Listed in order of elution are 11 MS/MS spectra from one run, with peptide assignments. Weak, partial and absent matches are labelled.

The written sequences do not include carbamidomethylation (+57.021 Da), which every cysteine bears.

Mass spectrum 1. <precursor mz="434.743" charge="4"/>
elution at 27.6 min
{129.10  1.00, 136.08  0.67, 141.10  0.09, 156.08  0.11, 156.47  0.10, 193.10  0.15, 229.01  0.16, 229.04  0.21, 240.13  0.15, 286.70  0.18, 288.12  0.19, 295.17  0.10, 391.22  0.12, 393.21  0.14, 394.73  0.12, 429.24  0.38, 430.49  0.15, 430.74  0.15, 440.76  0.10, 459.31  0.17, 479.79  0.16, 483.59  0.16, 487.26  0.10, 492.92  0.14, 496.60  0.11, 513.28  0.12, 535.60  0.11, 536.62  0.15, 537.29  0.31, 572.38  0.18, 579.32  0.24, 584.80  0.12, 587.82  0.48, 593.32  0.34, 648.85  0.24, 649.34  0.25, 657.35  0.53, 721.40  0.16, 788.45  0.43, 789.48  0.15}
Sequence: KNRAGSSRQSIQKYI [fairly high, 90%]
Modified residues: none
Interpreted peaks:
{129.10  1.00 <?>, 136.08  0.67 <imm. Y>, 141.10  0.09 <?>, 156.08  0.11 <?>, 156.47  0.10 <?>, 193.10  0.15 <?>, 229.01  0.16 <?>, 229.04  0.21 <?>, 240.13  0.15 <?>, 286.70  0.18 <?>, 288.12  0.19 <?>, 295.17  0.10 <y2>, 391.22  0.12 <?>, 393.21  0.14 <?>, 394.73  0.12 <?>, 429.24  0.38 <b8^2>, 430.49  0.15 <precursor-NH3^4>, 430.74  0.15 <precursor-NH3^4 M+1>, 440.76  0.10 <?>, 459.31  0.17 <?>, 479.79  0.16 <?>, 483.59  0.16 <?>, 487.26  0.10 <?>, 492.92  0.14 <?>, 496.60  0.11 <?>, 513.28  0.12 <?>, 535.60  0.11 <?>, 536.62  0.15 <y14^3>, 537.29  0.31 <?>, 572.38  0.18 <?>, 579.32  0.24 <precursor^3>, 584.80  0.12 <b11-NH3^2>, 587.82  0.48 <?>, 593.32  0.34 <b11^2>, 648.85  0.24 <b12-NH3^2>, 649.34  0.25 <?>, 657.35  0.53 <b12^2>, 721.40  0.16 <b13^2>, 788.45  0.43 <?>, 789.48  0.15 <?>}

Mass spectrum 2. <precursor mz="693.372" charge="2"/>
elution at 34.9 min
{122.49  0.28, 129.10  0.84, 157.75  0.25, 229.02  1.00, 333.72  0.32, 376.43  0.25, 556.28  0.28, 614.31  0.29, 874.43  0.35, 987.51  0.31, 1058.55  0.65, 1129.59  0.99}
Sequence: KQAALEEEQARL [fairly high, 90%]
Modified residues: none
Interpreted peaks:
{122.49  0.28 <?>, 129.10  0.84 <?>, 157.75  0.25 <?>, 229.02  1.00 <?>, 333.72  0.32 <?>, 376.43  0.25 <?>, 556.28  0.28 <y10-H2O^2>, 614.31  0.29 <?>, 874.43  0.35 <y7>, 987.51  0.31 <y8>, 1058.55  0.65 <y9>, 1129.59  0.99 <y10>}

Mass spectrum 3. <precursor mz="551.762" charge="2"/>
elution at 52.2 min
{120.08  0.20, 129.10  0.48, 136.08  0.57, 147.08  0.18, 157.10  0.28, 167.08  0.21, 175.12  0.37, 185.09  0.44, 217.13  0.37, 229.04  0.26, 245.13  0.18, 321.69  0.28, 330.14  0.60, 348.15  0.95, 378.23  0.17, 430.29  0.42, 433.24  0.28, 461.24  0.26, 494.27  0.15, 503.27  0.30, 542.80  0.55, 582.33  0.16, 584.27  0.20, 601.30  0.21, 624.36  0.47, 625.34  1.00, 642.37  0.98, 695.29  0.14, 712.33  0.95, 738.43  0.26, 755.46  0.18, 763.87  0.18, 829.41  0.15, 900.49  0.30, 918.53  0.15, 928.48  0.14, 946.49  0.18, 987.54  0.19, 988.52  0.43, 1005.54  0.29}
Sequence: KYEYQPFAG [fairly high, 90%]
Modified residues: none
Interpreted peaks:
{120.08  0.20 <imm. F>, 129.10  0.48 <?>, 136.08  0.57 <imm. Y>, 147.08  0.18 <y2>, 157.10  0.28 <?>, 167.08  0.21 <?>, 175.12  0.37 <?>, 185.09  0.44 <?>, 217.13  0.37 <?>, 229.04  0.26 <?>, 245.13  0.18 <?>, 321.69  0.28 <?>, 330.14  0.60 <?>, 348.15  0.95 <b5-NH3^2>, 378.23  0.17 <?>, 430.29  0.42 <?>, 433.24  0.28 <?>, 461.24  0.26 <?>, 494.27  0.15 <?>, 503.27  0.30 <?>, 542.80  0.55 <?>, 582.33  0.16 <?>, 584.27  0.20 <b4>, 601.30  0.21 <?>, 624.36  0.47 <?>, 625.34  1.00 <?>, 642.37  0.98 <?>, 695.29  0.14 <b5-NH3>, 712.33  0.95 <b5>, 738.43  0.26 <?>, 755.46  0.18 <?>, 763.87  0.18 <?>, 829.41  0.15 <?>, 900.49  0.30 <?>, 918.53  0.15 <?>, 928.48  0.14 <?>, 946.49  0.18 <?>, 987.54  0.19 <?>, 988.52  0.43 <?>, 1005.54  0.29 <?>}

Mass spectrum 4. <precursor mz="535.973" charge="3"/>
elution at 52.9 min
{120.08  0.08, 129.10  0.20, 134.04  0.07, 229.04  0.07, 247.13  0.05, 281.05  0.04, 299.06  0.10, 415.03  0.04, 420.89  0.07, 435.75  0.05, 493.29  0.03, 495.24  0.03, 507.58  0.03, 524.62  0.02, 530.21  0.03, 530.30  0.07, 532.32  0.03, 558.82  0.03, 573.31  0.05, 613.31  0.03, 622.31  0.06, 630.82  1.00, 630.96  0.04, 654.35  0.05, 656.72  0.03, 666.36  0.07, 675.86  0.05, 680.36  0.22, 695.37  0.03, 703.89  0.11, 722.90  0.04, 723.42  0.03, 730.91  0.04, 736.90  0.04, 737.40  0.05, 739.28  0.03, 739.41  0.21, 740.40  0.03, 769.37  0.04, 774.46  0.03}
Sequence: KAVEDFLRSIGRSK [fairly high, 90%]
Modified residues: none
Interpreted peaks:
{120.08  0.08 <imm. F>, 129.10  0.20 <y1-H2O>, 134.04  0.07 <?>, 229.04  0.07 <?>, 247.13  0.05 <?>, 281.05  0.04 <?>, 299.06  0.10 <?>, 415.03  0.04 <?>, 420.89  0.07 <?>, 435.75  0.05 <?>, 493.29  0.03 <?>, 495.24  0.03 <?>, 507.58  0.03 <?>, 524.62  0.02 <?>, 530.21  0.03 <?>, 530.30  0.07 <precursor-NH3^3>, 532.32  0.03 <y9^2>, 558.82  0.03 <?>, 573.31  0.05 <?>, 613.31  0.03 <?>, 622.31  0.06 <?>, 630.82  1.00 <?>, 630.96  0.04 <?>, 654.35  0.05 <y11^2>, 656.72  0.03 <?>, 666.36  0.07 <?>, 675.86  0.05 <?>, 680.36  0.22 <?>, 695.37  0.03 <y12-NH3^2>, 703.89  0.11 <y12^2>, 722.90  0.04 <?>, 723.42  0.03 <?>, 730.91  0.04 <y13-NH3^2>, 736.90  0.04 <?>, 737.40  0.05 <?>, 739.28  0.03 <?>, 739.41  0.21 <y13^2>, 740.40  0.03 <?>, 769.37  0.04 <?>, 774.46  0.03 <?>}

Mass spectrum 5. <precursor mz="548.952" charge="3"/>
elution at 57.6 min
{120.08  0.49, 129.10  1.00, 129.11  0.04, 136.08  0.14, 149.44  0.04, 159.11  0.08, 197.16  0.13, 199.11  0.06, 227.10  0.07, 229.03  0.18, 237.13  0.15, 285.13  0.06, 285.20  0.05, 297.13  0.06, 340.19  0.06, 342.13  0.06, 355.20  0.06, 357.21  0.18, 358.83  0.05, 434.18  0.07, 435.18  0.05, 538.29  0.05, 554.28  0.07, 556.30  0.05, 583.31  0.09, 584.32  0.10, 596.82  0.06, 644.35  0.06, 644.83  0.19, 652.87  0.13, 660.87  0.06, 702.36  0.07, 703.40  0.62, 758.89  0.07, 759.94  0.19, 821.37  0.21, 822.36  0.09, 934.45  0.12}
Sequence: KIDPEKLSVNSHFM [fairly high, 90%]
Modified residues: none
Interpreted peaks:
{120.08  0.49 <imm. F>, 129.10  1.00 <?>, 129.11  0.04 <?>, 136.08  0.14 <?>, 149.44  0.04 <?>, 159.11  0.08 <?>, 197.16  0.13 <?>, 199.11  0.06 <?>, 227.10  0.07 <?>, 229.03  0.18 <?>, 237.13  0.15 <?>, 285.13  0.06 <?>, 285.20  0.05 <?>, 297.13  0.06 <y2>, 340.19  0.06 <b3-NH3>, 342.13  0.06 <int(DPE)>, 355.20  0.06 <int(PEK)>, 357.21  0.18 <b3>, 358.83  0.05 <?>, 434.18  0.07 <y3>, 435.18  0.05 <?>, 538.29  0.05 <?>, 554.28  0.07 <?>, 556.30  0.05 <?>, 583.31  0.09 <b5>, 584.32  0.10 <?>, 596.82  0.06 <?>, 644.35  0.06 <?>, 644.83  0.19 <y11^2>, 652.87  0.13 <?>, 660.87  0.06 <?>, 702.36  0.07 <?>, 703.40  0.62 <?>, 758.89  0.07 <?>, 759.94  0.19 <?>, 821.37  0.21 <y7>, 822.36  0.09 <?>, 934.45  0.12 <y8>}

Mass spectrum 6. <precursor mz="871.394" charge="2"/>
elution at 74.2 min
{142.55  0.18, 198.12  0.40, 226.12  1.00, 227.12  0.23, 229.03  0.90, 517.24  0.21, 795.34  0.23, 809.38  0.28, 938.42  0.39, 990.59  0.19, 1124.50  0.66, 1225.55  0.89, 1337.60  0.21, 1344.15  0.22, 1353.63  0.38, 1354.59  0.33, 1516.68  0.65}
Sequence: PQYQTWEEFSRAAE [fairly high, 90%]
Modified residues: none
Interpreted peaks:
{142.55  0.18 <?>, 198.12  0.40 <a2>, 226.12  1.00 <b2>, 227.12  0.23 <?>, 229.03  0.90 <?>, 517.24  0.21 <b4>, 795.34  0.23 <?>, 809.38  0.28 <y7>, 938.42  0.39 <y8>, 990.59  0.19 <?>, 1124.50  0.66 <y9>, 1225.55  0.89 <y10>, 1337.60  0.21 <?>, 1344.15  0.22 <?>, 1353.63  0.38 <y11>, 1354.59  0.33 <?>, 1516.68  0.65 <y12>}

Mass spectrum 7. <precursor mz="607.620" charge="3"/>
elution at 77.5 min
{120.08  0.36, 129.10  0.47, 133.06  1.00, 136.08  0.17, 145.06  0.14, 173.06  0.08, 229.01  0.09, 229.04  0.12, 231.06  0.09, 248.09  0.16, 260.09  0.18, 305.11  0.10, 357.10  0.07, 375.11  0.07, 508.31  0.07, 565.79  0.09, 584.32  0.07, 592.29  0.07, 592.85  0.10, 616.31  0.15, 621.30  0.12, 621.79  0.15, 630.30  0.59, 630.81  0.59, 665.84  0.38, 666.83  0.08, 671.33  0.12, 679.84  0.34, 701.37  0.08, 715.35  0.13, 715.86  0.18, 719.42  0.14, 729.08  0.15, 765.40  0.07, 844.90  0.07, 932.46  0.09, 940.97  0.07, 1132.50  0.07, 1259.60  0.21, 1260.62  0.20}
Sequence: KGDYFRYLSEVASGDN [fairly high, 90%]
Modified residues: none
Interpreted peaks:
{120.08  0.36 <imm. F>, 129.10  0.47 <?>, 133.06  1.00 <y1>, 136.08  0.17 <imm. Y>, 145.06  0.14 <int(SG)>, 173.06  0.08 <int(GD)>, 229.01  0.09 <?>, 229.04  0.12 <?>, 231.06  0.09 <y2-NH3>, 248.09  0.16 <y2>, 260.09  0.18 <int(SGD)>, 305.11  0.10 <y3>, 357.10  0.07 <?>, 375.11  0.07 <y4-NH3>, 508.31  0.07 <?>, 565.79  0.09 <b9^2>, 584.32  0.07 <?>, 592.29  0.07 <?>, 592.85  0.10 <?>, 616.31  0.15 <?>, 621.30  0.12 <b10-H2O^2>, 621.79  0.15 <b10-NH3^2>, 630.30  0.59 <b10^2>, 630.81  0.59 <b10^2 M+1>, 665.84  0.38 <?>, 666.83  0.08 <?>, 671.33  0.12 <?>, 679.84  0.34 <b11^2>, 701.37  0.08 <?>, 715.35  0.13 <b12^2>, 715.86  0.18 <b12^2 M+1>, 719.42  0.14 <?>, 729.08  0.15 <?>, 765.40  0.07 <?>, 844.90  0.07 <b15^2>, 932.46  0.09 <?>, 940.97  0.07 <?>, 1132.50  0.07 <?>, 1259.60  0.21 <b10>, 1260.62  0.20 <?>}

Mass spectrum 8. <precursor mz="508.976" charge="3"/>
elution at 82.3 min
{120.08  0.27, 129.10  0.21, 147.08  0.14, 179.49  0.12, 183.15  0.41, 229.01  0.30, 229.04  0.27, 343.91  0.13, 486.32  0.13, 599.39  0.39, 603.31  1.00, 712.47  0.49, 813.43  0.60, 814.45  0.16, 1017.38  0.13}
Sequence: KFIPLIPIPERTT [fairly high, 90%]
Modified residues: none
Interpreted peaks:
{120.08  0.27 <imm. F>, 129.10  0.21 <?>, 147.08  0.14 <?>, 179.49  0.12 <?>, 183.15  0.41 <?>, 229.01  0.30 <?>, 229.04  0.27 <?>, 343.91  0.13 <?>, 486.32  0.13 <?>, 599.39  0.39 <b5>, 603.31  1.00 <y5>, 712.47  0.49 <b6>, 813.43  0.60 <y7>, 814.45  0.16 <?>, 1017.38  0.13 <?>}

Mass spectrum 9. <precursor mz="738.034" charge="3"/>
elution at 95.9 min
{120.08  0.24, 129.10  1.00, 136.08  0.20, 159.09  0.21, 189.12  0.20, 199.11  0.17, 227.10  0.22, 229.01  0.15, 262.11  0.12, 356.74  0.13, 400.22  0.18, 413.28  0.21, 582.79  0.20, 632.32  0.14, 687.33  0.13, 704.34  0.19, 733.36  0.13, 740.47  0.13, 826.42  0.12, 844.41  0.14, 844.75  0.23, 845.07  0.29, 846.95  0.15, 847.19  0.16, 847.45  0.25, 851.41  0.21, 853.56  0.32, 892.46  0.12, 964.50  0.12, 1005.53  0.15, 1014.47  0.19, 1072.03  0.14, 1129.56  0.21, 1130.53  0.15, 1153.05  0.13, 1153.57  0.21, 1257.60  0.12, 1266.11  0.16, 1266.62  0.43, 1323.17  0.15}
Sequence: KFM[Oxidation]LFREANELQQWINE [low, 60%]
Interpreted peaks:
{120.08  0.24 <imm. F>, 129.10  1.00 <?>, 136.08  0.20 <?>, 159.09  0.21 <imm. W>, 189.12  0.20 <?>, 199.11  0.17 <?>, 227.10  0.22 <?>, 229.01  0.15 <?>, 262.11  0.12 <y2>, 356.74  0.13 <?>, 400.22  0.18 <?>, 413.28  0.21 <?>, 582.79  0.20 <?>, 632.32  0.14 <?>, 687.33  0.13 <?>, 704.34  0.19 <?>, 733.36  0.13 <?>, 740.47  0.13 <?>, 826.42  0.12 <b13^2>, 844.41  0.14 <?>, 844.75  0.23 <?>, 845.07  0.29 <?>, 846.95  0.15 <?>, 847.19  0.16 <?>, 847.45  0.25 <?>, 851.41  0.21 <?>, 853.56  0.32 <?>, 892.46  0.12 <?>, 964.50  0.12 <?>, 1005.53  0.15 <?>, 1014.47  0.19 <?>, 1072.03  0.14 <?>, 1129.56  0.21 <?>, 1130.53  0.15 <?>, 1153.05  0.13 <?>, 1153.57  0.21 <b9>, 1257.60  0.12 <?>, 1266.11  0.16 <?>, 1266.62  0.43 <?>, 1323.17  0.15 <?>}

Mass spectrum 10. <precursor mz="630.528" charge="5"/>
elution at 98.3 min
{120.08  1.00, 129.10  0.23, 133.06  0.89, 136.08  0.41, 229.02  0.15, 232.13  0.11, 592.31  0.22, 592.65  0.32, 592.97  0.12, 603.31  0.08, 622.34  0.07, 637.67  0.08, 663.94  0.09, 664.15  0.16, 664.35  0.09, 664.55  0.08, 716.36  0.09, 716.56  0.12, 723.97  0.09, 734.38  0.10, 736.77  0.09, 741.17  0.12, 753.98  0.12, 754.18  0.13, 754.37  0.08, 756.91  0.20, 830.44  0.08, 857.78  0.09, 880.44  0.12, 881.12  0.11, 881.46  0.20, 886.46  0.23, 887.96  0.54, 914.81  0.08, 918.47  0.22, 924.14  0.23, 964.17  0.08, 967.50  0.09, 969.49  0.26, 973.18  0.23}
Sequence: KPYVDGKGRELPTAFDYVEFTRSLFVN [fairly high, 90%]
Modified residues: none
Interpreted peaks:
{120.08  1.00 <imm. F>, 129.10  0.23 <?>, 133.06  0.89 <y1>, 136.08  0.41 <imm. Y>, 229.02  0.15 <?>, 232.13  0.11 <y2>, 592.31  0.22 <b16^3>, 592.65  0.32 <b16^3 M+1>, 592.97  0.12 <?>, 603.31  0.08 <b5>, 622.34  0.07 <b11^2>, 637.67  0.08 <?>, 663.94  0.09 <?>, 664.15  0.16 <?>, 664.35  0.09 <?>, 664.55  0.08 <?>, 716.36  0.09 <?>, 716.56  0.12 <?>, 723.97  0.09 <?>, 734.38  0.10 <?>, 736.77  0.09 <?>, 741.17  0.12 <?>, 753.98  0.12 <?>, 754.18  0.13 <?>, 754.37  0.08 <?>, 756.91  0.20 <b14^2>, 830.44  0.08 <b15^2>, 857.78  0.09 <?>, 880.44  0.12 <?>, 881.12  0.11 <?>, 881.46  0.20 <?>, 886.46  0.23 <b23^3>, 887.96  0.54 <b16^2>, 914.81  0.08 <?>, 918.47  0.22 <?>, 924.14  0.23 <b24^3>, 964.17  0.08 <?>, 967.50  0.09 <?>, 969.49  0.26 <b17^2>, 973.18  0.23 <b25^3>}

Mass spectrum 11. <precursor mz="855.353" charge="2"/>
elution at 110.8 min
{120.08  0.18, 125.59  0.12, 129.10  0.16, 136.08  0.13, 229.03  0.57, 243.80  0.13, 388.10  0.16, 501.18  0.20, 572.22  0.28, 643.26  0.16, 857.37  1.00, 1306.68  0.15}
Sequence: [Acetyl]-DDDIAALVVDNGSGM[Oxidation]C [fairly high, 90%]
Modified residues: acetylation on the N-terminus and oxidation on M15
Interpreted peaks:
{120.08  0.18 <?>, 125.59  0.12 <?>, 129.10  0.16 <?>, 136.08  0.13 <?>, 229.03  0.57 <?>, 243.80  0.13 <?>, 388.10  0.16 <b3>, 501.18  0.20 <b4>, 572.22  0.28 <b5>, 643.26  0.16 <b6>, 857.37  1.00 <?>, 1306.68  0.15 <?>}

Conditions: In terms of species, the sample is from Homo sapiens. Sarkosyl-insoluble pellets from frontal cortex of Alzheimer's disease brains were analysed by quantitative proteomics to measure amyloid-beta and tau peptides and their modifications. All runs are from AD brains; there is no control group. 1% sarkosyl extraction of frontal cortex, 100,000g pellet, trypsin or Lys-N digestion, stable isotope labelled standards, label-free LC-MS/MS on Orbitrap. Conditions of this sample: material: frontal cortex; clinical group: Alzheimer's disease. Digestion: Lys-N. Note that the data were acquired on Orbitrap Eclipse with HCD fragmentation.